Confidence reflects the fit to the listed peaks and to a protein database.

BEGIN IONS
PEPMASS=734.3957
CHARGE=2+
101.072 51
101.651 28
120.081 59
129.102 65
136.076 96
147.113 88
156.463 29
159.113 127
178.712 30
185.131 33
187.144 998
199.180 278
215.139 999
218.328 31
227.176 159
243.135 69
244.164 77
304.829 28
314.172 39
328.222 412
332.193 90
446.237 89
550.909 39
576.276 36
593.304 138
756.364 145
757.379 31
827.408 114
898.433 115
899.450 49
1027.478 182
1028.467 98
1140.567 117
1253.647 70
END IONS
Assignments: 101.07 = Imm-Q | 120.08 = Imm-F | 129.10 = y1-H2O+ | 136.08 = Imm-Y | 147.11 = y1+ | 187.14 = a2+ | 199.18 = int. IL-CO | 215.14 = b2+ | 227.18 = int. IL | 243.14 = int. LE | 314.17 = int. LEA | 328.22 = b3+ | 332.19 = y3+ | 446.24 = y4+ | 576.28 = y5-NH3+ | 593.30 = y5+ | 756.36 = y6+ | 827.41 = y7+ | 898.43 = y8+ | 1027.48 = y9+ | 1140.57 = y10+ | 1253.65 = y11+
Candidate: TILLEAAYFNGQK
Est. probability: 0.99
Modifications: none | Molecular formula: C68H106N16O20 | Calculated mass: 1466.7769 Da | Precursor error: -0.1 ppm | Share of listed intensity explained: 88% | Cleavages seen: 10 of 12 | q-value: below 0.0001 | Residues the ladder does not order: T1-I2, G11-Q12

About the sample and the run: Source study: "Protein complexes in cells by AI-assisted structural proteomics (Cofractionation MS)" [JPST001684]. In terms of species, the sample is from Bacillus subtilis subsp. subtilis str. 168. Experimental condition: strain: 168. The protease here was trypsin. The instrument was Q Exactive.